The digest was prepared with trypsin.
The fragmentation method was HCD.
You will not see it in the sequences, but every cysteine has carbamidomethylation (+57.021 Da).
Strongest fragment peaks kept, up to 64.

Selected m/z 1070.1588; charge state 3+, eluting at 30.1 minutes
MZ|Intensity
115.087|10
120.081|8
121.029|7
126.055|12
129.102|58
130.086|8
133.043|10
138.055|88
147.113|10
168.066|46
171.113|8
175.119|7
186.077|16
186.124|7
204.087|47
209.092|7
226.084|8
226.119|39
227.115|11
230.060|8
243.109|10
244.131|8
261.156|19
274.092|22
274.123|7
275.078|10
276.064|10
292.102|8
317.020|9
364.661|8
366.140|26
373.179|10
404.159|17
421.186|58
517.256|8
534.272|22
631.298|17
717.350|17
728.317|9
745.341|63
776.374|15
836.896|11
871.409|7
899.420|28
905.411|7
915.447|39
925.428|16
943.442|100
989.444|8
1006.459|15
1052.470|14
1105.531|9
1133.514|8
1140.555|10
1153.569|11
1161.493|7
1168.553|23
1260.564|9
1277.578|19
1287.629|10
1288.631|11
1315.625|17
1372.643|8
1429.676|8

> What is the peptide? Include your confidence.
SRLCNNPTPQFGGKDCVGDVTENQICNK (confidence 99%)

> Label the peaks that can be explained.
F immonium 120.081, y1-H2O 129.102, y1-NH3 130.086, C(cam) immonium 133.043, y1 147.113, internal-GK 186.124, internal-PQ 226.119, b2-NH3 227.115, internal-NQ 243.109, y2-NH3 244.131, y2 261.156, internal-LC 274.123, internal-CN 275.078, internal-DC 276.064, b6-NH3(2+) 364.661, y3-NH3 404.159, y3 421.186, b4 517.256, y4 534.272, b5 631.298, a6 717.350, b6-NH3 728.317, b6 745.341, y6 776.374, b15(2+) 836.896, y7 905.411, a8 915.447, b8-H2O 925.428, b8 943.442, y8-NH3 989.444, y8 1006.459, b19(2+) 1052.470, y9 1105.531, y20(2+) 1133.514, a10 1140.555, b10 1168.553, y11-NH3 1260.564, y11 1277.578, a11 1287.629, a11+i 1288.631, b11 1315.625, b12 1372.643, b13 1429.676

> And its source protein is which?
Thrombospondin-1 (THBS1, P07996), residues 516 to 543.

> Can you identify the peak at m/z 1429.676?
The peak at m/z 1429.676 is b13: the first 13 residues (SRLCNNPTPQFGG), charge 1+.

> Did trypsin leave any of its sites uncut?
The missed-cleavage count is 2, with no cut after R2 and K14.